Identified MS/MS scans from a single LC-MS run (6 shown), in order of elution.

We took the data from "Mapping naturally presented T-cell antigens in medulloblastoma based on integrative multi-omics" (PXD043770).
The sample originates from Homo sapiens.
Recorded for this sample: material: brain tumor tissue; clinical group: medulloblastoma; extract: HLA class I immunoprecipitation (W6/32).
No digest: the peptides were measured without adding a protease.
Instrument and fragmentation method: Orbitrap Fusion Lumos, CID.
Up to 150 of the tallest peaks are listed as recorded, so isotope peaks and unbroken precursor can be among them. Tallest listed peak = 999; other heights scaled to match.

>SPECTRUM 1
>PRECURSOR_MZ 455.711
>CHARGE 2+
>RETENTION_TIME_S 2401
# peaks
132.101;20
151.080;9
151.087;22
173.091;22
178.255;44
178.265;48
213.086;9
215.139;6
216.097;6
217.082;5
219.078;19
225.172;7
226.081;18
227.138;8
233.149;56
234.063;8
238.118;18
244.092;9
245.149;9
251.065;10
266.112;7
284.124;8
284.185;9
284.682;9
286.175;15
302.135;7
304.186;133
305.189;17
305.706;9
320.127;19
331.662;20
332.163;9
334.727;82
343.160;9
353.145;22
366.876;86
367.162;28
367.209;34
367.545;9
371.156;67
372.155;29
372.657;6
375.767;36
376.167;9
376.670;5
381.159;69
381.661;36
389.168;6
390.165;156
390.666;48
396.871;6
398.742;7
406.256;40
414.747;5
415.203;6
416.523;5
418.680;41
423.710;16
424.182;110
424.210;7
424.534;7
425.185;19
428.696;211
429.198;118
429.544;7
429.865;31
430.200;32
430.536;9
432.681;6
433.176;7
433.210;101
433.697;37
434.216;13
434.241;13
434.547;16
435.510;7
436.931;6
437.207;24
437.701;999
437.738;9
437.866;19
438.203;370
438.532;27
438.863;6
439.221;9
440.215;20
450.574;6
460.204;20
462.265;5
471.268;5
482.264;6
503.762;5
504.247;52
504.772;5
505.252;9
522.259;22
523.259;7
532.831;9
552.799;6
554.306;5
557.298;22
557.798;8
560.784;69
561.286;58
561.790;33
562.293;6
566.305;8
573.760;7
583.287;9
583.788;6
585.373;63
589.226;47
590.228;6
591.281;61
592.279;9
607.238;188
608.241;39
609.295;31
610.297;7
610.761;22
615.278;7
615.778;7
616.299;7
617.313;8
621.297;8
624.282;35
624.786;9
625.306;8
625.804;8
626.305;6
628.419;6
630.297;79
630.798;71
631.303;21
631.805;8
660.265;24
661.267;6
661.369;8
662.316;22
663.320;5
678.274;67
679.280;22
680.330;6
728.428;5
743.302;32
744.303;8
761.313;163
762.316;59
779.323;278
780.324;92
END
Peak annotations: {"132.101": "y1", "213.086": "b2-18", "215.139": "y2-18", "233.149": "y2", "284.124": "b3-18", "286.175": "y3-18", "302.135": "b3", "304.186": "y3", "305.189": "y3 iso1", "320.127": "int. M[+15.9949]AT", "371.156": "b4-18", "389.168": "b4", "433.210": "y4-18", "434.216": "y4-18 iso1", "460.204": "b5", "504.247": "y5-18", "505.252": "y5-18 iso1", "522.259": "y5", "523.259": "y5 iso1", "589.226": "b6-18", "590.228": "b6-18 iso1", "591.281": "y6-18", "592.279": "y6-18 iso1", "607.238": "b6", "608.241": "b6 iso1", "609.295": "y6", "610.297": "y6 iso1", "660.265": "b7-18", "661.267": "b7-18 iso1", "662.316": "y7-18", "663.320": "y7-18 iso1", "678.274": "b7", "679.280": "b7 iso1", "680.330": "y7", "761.313": "b8-18", "762.316": "b8-18 iso1", "779.323": "b8", "780.324": "b8 iso1"}
Assignment: ETASAM[+15.9949]ATL (0.99)
Modified residues: oxidation on M6; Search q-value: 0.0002

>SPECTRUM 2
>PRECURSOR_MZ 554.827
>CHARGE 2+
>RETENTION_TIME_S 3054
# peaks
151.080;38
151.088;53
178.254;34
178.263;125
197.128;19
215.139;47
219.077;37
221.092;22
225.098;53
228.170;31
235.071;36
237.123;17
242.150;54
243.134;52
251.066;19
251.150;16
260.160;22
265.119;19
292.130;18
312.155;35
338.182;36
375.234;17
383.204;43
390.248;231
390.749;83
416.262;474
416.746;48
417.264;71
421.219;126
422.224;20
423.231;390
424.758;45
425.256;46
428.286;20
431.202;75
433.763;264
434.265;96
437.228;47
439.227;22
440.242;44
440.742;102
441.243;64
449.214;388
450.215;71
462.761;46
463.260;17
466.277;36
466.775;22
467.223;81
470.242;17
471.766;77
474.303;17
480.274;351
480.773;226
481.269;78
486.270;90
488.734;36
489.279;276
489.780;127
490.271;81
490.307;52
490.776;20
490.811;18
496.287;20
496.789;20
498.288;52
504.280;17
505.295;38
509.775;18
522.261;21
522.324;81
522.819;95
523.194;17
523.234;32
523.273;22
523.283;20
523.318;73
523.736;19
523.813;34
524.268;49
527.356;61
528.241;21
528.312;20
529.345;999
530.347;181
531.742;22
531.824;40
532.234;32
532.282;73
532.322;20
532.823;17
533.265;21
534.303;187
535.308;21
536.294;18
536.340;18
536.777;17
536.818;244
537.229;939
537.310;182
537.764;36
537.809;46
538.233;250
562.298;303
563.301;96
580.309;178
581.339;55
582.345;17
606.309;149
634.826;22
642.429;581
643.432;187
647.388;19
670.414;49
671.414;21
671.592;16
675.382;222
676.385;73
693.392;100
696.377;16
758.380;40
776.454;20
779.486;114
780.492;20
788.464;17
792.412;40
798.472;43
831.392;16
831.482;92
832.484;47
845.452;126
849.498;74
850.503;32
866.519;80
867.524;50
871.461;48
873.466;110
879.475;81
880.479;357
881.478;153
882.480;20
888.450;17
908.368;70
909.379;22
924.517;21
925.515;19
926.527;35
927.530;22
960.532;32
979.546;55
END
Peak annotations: {"215.139": "a2", "225.098": "int. SH", "242.150": "y2-18", "243.134": "b2", "251.150": "int. HI", "260.160": "y2", "312.155": "b3-18", "338.182": "int. LSH", "390.248": "y6^2", "390.749": "y6^2 iso1", "416.262": "y3", "417.264": "y3 iso1", "424.758": "y7-18^2", "425.256": "y7-18^2 iso1", "433.763": "y7^2", "434.265": "y7^2 iso1", "439.227": "a4", "449.214": "b4-18", "450.215": "b4-18 iso1", "467.223": "b4", "480.274": "b8-18^2", "480.773": "b8-18^2 iso1", "489.279": "b8^2", "489.780": "b8^2 iso1", "490.307": "y8^2", "490.811": "y8^2 iso1", "529.345": "y4", "530.347": "y4 iso1", "562.298": "b5-18", "563.301": "b5-18 iso1", "580.309": "b5", "642.429": "y5", "643.432": "y5 iso1", "675.382": "b6-18", "676.385": "b6-18 iso1", "693.392": "b6", "779.486": "y6", "780.492": "y6 iso1", "831.482": "b7-18", "832.484": "b7-18 iso1", "849.498": "b7", "850.503": "b7 iso1", "866.519": "y7", "867.524": "y7 iso1", "960.532": "b8-17"}
Assignment: ELSHIIRQL (0.99)
Modified residues: none; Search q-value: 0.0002

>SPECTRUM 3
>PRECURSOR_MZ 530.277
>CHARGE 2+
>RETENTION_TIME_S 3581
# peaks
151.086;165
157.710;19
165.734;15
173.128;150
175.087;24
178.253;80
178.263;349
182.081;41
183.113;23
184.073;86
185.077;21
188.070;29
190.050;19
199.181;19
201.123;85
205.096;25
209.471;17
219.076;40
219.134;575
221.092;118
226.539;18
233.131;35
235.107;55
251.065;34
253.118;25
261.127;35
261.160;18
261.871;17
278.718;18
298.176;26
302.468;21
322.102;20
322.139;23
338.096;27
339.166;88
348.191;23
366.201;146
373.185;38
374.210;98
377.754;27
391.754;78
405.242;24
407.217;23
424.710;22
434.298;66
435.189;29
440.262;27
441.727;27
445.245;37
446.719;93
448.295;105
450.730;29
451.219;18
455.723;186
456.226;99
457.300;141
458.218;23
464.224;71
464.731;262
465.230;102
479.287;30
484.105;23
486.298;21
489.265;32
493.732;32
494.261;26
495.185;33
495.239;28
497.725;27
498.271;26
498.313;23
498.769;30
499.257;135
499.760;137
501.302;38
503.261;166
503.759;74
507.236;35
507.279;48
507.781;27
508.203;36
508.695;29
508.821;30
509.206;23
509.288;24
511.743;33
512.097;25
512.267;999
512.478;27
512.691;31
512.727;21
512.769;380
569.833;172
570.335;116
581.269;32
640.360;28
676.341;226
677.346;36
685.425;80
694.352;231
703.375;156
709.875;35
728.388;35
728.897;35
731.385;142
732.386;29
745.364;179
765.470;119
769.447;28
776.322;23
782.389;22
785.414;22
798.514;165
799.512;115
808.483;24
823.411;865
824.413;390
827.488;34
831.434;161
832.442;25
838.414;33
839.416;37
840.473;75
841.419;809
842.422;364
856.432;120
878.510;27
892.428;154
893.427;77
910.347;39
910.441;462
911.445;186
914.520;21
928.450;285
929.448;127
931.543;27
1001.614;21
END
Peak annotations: {"201.123": "a2", "219.134": "y2", "235.107": "int. FS", "261.160": "int. IF", "339.166": "b3-18", "348.191": "y3-18", "366.201": "y3", "407.217": "y7-18^2", "455.723": "b8-18^2", "456.226": "b8-18^2 iso1", "464.731": "b8^2", "465.230": "b8^2 iso1", "479.287": "y4", "581.269": "b5", "676.341": "b6-18", "677.346": "b6-18 iso1", "694.352": "b6", "703.375": "y6", "823.411": "b7-18", "824.413": "b7-18 iso1", "831.434": "y7", "832.442": "y7 iso1", "841.419": "b7", "842.422": "b7 iso1", "910.441": "b8-18", "911.445": "b8-18 iso1", "928.450": "b8", "929.448": "b8 iso1"}
Assignment: EVQSHIFSI (0.99)
Modified residues: none; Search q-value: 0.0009

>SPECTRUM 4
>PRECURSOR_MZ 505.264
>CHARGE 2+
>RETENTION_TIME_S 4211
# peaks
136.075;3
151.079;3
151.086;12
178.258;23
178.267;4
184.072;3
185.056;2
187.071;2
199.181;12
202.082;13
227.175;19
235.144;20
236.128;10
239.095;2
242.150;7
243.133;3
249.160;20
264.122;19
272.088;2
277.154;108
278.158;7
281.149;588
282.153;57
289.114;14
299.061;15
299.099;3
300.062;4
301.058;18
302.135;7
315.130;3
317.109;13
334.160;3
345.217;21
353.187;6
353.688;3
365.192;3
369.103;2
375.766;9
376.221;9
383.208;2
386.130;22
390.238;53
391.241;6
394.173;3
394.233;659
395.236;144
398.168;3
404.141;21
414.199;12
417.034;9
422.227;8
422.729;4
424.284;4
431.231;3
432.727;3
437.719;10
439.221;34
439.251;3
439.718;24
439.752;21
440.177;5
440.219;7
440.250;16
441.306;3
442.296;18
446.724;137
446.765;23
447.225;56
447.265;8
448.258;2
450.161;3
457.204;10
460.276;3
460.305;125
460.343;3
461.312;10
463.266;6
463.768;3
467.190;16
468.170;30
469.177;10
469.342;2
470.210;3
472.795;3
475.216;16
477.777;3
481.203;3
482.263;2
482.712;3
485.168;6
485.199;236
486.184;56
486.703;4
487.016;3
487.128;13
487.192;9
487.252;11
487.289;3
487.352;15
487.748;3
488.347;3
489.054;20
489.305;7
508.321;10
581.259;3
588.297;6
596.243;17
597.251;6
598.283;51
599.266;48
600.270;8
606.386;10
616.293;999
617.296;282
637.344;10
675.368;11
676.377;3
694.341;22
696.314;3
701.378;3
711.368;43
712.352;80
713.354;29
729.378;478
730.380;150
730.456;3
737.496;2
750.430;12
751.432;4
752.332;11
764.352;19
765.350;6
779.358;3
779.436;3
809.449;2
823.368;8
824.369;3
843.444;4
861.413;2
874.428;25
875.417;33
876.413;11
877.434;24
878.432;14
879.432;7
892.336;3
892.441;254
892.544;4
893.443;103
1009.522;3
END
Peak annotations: {"136.075": "Imm-Y", "184.072": "b2-18", "185.056": "b2-17", "199.181": "int. II-28", "202.082": "b2", "227.175": "int. II", "249.160": "int. IY-28", "272.088": "b3-17", "277.154": "int. IY", "278.158": "int. IY iso1", "281.149": "y2", "282.153": "y2 iso1", "289.114": "b3", "299.099": "int. NSD-18", "302.135": "int. SDV", "317.109": "int. NSD", "376.221": "y3-18", "386.130": "b4-18", "390.238": "int. IIY", "391.241": "int. IIY iso1", "394.233": "y3", "395.236": "y3 iso1", "404.141": "b4", "485.199": "b5-18", "486.184": "b5-17", "489.305": "y4-18", "588.297": "a6", "598.283": "b6-18", "599.266": "b6-17", "600.270": "b6-17 iso1", "606.386": "y5", "616.293": "b6", "617.296": "b6 iso1", "701.378": "a7", "711.368": "b7-18", "712.352": "b7-17", "713.354": "b7-17 iso1", "729.378": "b7", "730.380": "b7 iso1", "874.428": "b8-18", "875.417": "b8-17", "892.441": "b8", "893.443": "b8 iso1", "1009.522": "precursor"}
Assignment: SNSDVIIYV (0.99)
Modified residues: none; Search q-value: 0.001

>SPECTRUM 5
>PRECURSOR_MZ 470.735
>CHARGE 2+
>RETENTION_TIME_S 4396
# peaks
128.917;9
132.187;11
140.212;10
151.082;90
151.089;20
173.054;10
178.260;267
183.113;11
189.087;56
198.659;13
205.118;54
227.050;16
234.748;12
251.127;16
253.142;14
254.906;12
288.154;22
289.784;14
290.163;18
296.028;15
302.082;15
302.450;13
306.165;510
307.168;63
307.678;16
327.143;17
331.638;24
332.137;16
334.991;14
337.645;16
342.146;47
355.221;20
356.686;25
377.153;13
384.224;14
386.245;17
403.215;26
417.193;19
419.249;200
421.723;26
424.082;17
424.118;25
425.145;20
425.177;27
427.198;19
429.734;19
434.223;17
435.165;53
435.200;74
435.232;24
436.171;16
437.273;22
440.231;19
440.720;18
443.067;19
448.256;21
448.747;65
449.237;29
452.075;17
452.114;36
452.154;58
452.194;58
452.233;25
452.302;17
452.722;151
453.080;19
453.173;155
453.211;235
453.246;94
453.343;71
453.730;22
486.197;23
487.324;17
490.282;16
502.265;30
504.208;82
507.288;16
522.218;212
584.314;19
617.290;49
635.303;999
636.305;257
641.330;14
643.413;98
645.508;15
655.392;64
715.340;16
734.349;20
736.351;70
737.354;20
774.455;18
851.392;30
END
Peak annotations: {"189.087": "a2", "205.118": "y2", "288.154": "y3-18", "306.165": "y3", "307.168": "y3 iso1", "419.249": "y4", "490.282": "y5", "504.208": "b5-18", "522.218": "b5", "617.290": "b6-18", "635.303": "b6", "636.305": "b6 iso1", "736.351": "b7", "737.354": "b7 iso1"}
Assignment: DTFSALTSV (0.98)
Modified residues: none; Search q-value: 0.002

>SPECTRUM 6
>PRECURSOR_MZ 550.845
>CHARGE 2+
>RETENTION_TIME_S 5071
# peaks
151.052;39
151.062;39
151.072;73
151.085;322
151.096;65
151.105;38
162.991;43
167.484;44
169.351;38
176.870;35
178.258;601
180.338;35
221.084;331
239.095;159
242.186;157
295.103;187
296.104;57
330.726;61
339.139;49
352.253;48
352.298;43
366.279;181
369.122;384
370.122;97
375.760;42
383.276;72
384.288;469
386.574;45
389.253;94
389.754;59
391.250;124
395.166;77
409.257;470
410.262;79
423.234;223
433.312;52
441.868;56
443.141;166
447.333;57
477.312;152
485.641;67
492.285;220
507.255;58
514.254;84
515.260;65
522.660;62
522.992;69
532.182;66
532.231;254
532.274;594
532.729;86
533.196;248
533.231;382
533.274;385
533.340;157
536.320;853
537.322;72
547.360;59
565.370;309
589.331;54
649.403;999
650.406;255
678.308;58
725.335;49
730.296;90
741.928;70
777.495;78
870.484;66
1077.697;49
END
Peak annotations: {"330.726": "b6-18^2", "383.276": "int. LLR", "389.253": "y6^2", "389.754": "y6^2 iso1", "423.234": "y3", "536.320": "y4", "537.322": "y4 iso1", "547.360": "b5-18", "565.370": "b5", "649.403": "y5", "650.406": "y5 iso1", "777.495": "y6"}
Assignment: [-17.0265]-QVLKLLRTF (0.99)
Modified residues: cyclisation to pyroglutamate on the N-terminus; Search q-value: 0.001